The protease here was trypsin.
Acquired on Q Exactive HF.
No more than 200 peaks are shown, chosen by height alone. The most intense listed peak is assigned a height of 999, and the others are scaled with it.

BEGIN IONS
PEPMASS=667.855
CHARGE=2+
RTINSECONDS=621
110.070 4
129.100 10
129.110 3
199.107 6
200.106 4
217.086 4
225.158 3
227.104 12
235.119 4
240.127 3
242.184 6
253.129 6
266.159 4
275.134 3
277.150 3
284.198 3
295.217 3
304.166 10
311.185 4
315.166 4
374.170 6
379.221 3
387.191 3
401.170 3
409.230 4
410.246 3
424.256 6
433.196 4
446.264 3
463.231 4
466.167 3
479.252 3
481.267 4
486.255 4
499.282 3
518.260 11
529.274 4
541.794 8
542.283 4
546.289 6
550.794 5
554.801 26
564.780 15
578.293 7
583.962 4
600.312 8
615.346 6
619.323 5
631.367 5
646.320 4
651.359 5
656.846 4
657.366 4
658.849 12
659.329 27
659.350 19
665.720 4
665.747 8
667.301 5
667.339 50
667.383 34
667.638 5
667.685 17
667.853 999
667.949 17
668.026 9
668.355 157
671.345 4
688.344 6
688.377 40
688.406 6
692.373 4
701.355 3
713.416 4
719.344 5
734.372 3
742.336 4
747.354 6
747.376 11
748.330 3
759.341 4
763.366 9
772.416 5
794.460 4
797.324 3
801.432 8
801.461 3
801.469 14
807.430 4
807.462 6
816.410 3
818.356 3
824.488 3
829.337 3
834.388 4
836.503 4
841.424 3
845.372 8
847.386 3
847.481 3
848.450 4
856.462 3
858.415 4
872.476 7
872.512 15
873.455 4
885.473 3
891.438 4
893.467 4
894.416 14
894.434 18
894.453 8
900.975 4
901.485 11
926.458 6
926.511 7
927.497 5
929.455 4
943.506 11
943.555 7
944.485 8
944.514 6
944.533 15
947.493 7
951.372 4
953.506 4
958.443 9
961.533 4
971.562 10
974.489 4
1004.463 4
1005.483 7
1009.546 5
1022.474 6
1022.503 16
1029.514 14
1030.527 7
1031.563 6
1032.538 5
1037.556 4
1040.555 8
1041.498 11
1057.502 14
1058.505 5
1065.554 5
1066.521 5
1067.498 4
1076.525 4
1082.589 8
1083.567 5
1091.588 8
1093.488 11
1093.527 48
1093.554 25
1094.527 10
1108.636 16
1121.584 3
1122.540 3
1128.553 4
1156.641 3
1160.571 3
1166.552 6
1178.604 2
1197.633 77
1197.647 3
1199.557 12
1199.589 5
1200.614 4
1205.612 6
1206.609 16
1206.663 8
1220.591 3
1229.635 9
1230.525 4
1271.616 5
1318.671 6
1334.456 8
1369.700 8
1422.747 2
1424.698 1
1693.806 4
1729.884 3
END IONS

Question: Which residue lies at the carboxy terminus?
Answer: Arginine, R.

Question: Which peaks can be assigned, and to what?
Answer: y(2) +ER = 304.166; y(5) +NVE = 646.320; y(6) +T = 747.354; y(7) +F = 894.434; y(8) +Q = 1022.503; y(9) +A = 1093.527; y(10) +I = 1206.609; b(2) +KI = 242.184; b(9) = 1031.563; y(8)-H2O = 1004.463; y(8)-NH3 = 1005.483; b(2)-NH3 = 225.158; b(3)-H2O = 295.217; b(4)-NH3 = 424.256; b(8)-NH3 = 885.473; parent-H2O++ = 658.849; parent-NH3++ = 659.350; parent++ = 667.853; parent++ iso1 = 668.355; y(9) iso1 = 1094.527

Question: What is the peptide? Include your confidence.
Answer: KIAQFTNVEER
P(correct): 0.99
Lower-ranked matches: none in contention